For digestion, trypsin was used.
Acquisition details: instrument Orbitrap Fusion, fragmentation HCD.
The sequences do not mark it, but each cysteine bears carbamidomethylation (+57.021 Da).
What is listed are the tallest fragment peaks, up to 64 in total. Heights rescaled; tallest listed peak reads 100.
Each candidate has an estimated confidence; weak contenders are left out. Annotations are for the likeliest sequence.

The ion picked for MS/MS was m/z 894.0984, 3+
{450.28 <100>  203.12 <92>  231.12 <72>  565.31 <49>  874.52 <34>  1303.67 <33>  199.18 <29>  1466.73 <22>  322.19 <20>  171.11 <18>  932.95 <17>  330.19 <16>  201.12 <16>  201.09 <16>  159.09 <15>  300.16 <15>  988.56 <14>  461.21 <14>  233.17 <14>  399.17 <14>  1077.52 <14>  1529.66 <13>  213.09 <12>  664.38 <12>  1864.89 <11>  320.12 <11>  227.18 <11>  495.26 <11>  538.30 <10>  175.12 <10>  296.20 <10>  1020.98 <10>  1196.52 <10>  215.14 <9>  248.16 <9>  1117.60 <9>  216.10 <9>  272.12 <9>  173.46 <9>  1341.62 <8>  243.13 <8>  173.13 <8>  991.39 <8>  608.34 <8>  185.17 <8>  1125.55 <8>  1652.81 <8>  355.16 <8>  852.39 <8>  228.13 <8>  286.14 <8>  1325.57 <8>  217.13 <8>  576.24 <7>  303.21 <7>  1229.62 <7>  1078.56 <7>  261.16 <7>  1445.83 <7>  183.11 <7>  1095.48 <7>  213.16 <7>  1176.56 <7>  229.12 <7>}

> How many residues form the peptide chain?
The peptide has 23 residues.

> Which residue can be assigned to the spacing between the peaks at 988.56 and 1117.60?
The two peaks differ by 129.04; this matches glutamate (E), residue mass 129.04.

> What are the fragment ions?
303.21 is y2+ | 450.28 is y3+ | 565.31 is y4+ | 664.38 is y5+ | 874.52 is y7+ | 988.56 is y8+ | 1117.60 is y9+ | 1303.67 is y11+ | 1466.73 is y12+ | 1652.81 is y13+ | 1864.89 is y15+ | 932.95 is y15++ | 231.12 is b2+ | 330.19 is b3+ | 217.13 is y3-NH3++ | 1229.62 is y10-NH3+ | 203.12 is a2+ | 171.11 is VA internal | 185.17 is LV-CO internal | 201.09 is AE internal | 213.09 is PD internal | 213.16 is LV internal | 216.10 is TN internal | 272.12 is AEA internal | 300.16 is VAE internal | 399.17 is PDW internal | 159.09 is immonium W

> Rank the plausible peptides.
- VMVAEATNPDWYGEENPLVN[Deamidated]FRK	99%

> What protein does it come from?
Lipoprotein (HMPREF0397_1998, D5RFL3), residues 48 to 70.